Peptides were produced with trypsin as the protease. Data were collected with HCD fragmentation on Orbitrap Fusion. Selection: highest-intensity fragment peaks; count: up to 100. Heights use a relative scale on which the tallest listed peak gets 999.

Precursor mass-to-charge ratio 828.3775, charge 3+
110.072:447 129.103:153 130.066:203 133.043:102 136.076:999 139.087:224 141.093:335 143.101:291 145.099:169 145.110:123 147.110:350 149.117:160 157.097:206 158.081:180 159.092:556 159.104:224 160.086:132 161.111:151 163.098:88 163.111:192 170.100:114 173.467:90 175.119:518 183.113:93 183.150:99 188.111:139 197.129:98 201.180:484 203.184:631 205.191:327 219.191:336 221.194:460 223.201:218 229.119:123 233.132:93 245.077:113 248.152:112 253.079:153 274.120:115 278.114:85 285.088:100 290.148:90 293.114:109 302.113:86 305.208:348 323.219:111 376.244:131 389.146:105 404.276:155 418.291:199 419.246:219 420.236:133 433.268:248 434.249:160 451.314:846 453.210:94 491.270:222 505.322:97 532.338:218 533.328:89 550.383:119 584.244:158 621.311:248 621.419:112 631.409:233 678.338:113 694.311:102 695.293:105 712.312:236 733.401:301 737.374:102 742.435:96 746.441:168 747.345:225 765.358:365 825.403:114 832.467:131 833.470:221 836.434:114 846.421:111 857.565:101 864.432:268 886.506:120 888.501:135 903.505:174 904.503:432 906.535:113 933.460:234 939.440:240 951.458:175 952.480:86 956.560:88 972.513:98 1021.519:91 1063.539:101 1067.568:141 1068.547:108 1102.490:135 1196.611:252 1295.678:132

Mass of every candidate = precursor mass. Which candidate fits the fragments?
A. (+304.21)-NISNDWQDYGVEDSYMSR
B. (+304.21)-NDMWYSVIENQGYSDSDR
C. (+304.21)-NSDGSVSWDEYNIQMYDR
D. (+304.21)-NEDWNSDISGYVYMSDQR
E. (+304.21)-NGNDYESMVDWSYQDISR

(+304.21)-NSDGSVSWDEYNIQMYDR, labeled C.

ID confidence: 99%
Fragment annotation:
y1+ 175.12
y2+ 290.15
y3+ 453.21
y4+ 584.24
y5+ 712.31
y6+ 825.40
y7+ 939.44
y8+ 1102.49
b3+ 621.31
b4+ 678.34
b5+ 765.36
b6+ 864.43
b7+ 951.46
y5-H2O+ 694.31
y5-NH3+ 695.29
b5-H2O+ 747.35
b6-H2O+ 846.42
b7-H2O+ 933.46
a5+ 737.37
int(SWD) 389.15
imm. Y 136.08
imm. W 159.09